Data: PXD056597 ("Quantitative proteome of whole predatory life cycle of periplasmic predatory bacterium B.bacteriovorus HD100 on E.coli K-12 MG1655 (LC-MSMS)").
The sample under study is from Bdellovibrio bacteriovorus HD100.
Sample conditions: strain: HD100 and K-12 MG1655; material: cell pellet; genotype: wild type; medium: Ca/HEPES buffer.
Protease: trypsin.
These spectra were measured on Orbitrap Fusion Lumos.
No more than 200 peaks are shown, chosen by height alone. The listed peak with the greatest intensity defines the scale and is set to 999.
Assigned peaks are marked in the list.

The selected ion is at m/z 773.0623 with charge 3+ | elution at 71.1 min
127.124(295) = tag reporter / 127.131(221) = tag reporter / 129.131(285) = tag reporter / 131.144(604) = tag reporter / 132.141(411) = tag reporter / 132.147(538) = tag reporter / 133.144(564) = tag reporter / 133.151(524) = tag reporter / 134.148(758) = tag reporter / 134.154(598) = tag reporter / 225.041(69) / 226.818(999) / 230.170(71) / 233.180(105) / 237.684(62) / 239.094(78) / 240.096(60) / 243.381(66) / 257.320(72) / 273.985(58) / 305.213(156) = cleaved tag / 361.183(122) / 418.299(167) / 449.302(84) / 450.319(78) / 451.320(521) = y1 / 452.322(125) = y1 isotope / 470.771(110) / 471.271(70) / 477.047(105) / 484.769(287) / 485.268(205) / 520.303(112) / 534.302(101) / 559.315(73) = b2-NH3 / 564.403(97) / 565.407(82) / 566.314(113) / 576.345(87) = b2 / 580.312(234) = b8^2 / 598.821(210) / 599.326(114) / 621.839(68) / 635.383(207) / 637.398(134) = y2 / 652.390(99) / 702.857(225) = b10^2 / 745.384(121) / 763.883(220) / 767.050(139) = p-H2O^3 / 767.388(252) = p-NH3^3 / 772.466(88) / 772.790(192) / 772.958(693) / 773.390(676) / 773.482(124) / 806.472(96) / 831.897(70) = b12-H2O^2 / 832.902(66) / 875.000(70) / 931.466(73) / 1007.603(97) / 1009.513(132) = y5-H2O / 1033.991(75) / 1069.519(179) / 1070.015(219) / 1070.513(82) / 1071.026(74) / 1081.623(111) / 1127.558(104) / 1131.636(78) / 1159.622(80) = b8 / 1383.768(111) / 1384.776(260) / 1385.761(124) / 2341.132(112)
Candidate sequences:
#1 [+304.2071]-RDPVAGMQMNM[+15.9949]EWK[+304.2071] (85%)
Formula: C87[13C]14H163N23[15N]4O28S3
Theoretical neutral mass: 2316.1674 Da
Cleavages seen: 5 of 13
Species: Bdellovibrio bacteriovorus
Observed mass: 2316.165 Da
Residues the ladder does not order: R1-D2, P3-Q8, M9-N10, M11-E12